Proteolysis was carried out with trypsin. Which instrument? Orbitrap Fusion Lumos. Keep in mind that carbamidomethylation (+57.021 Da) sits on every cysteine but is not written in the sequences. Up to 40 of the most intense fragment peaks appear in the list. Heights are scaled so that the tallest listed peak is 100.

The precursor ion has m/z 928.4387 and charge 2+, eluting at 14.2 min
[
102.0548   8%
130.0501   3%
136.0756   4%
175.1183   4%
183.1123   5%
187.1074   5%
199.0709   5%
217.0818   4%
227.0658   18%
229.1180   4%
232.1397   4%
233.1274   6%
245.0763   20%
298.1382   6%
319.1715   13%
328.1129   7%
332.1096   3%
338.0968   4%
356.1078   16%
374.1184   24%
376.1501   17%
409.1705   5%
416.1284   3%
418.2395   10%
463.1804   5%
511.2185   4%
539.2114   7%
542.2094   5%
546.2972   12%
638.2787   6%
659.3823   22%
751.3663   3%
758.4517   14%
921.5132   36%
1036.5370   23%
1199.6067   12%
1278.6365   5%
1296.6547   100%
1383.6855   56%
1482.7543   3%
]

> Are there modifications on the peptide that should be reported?
No, nothing to report.

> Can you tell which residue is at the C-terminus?
Arginine, symbol R.

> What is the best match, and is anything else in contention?
* EDEVSPYDYVLQVSGR, almost certain, 99%

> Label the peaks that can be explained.
a1 102.05, imm(Y) 136.08, y1 175.12, int VS 187.11, a2 217.08, b2-H2O 227.07, int EV 229.12, y2 232.14, b2 245.08, y3 319.17, b3-H2O 356.11, b3 374.12, int PYD 376.15, y4 418.24, int SPYD 463.18, int PYDY 539.21, b5-H2O 542.21, y5 546.30, int PYDYV 638.28, y6 659.38, int PYDYVL 751.37, y7 758.45, y8 921.51, y9 1036.54, y10 1199.61, y11-H2O 1278.64, y11 1296.65, y12 1383.69, y13 1482.75

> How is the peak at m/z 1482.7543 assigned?
mz=1482.7543; ion=y13; description=the last 13 residues (VSPYDYVLQVSGR), charge 1+